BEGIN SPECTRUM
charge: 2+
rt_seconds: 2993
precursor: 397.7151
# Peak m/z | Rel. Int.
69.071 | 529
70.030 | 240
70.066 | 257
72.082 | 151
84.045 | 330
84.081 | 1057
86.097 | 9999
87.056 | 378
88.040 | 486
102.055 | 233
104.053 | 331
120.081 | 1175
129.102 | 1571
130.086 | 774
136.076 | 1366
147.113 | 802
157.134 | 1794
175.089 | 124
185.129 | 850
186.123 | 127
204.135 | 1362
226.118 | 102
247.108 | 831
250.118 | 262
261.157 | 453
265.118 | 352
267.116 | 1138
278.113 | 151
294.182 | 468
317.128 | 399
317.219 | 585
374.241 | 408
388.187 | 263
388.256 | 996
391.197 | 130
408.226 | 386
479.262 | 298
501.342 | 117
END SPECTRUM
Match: IAMANFK
Confidence: high
Next best: none in contention
Explained intensity: 65% | Backbone bonds with an ion: 5 of 6 | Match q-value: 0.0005 | Source protein: Triosephosphate isomerase (tpiA, P56076) | Taxon: Helicobacter pylori
Explained peaks: 147.113 is y1; 294.182 is y2; 408.226 is y3; 479.262 is y4; 185.129 is b2; 129.102 is y1-H2O; 130.086 is y1-NH3; 391.197 is y3-NH3; 157.134 is a2; 317.128 is internal MAN; 84.081 is imm(K-NH3); 86.097 is imm(L/I); 87.056 is imm(N); 104.053 is imm(M); 120.081 is imm(F)

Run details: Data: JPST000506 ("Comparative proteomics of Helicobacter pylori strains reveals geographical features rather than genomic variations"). Peptides were generated by digestion with trypsin.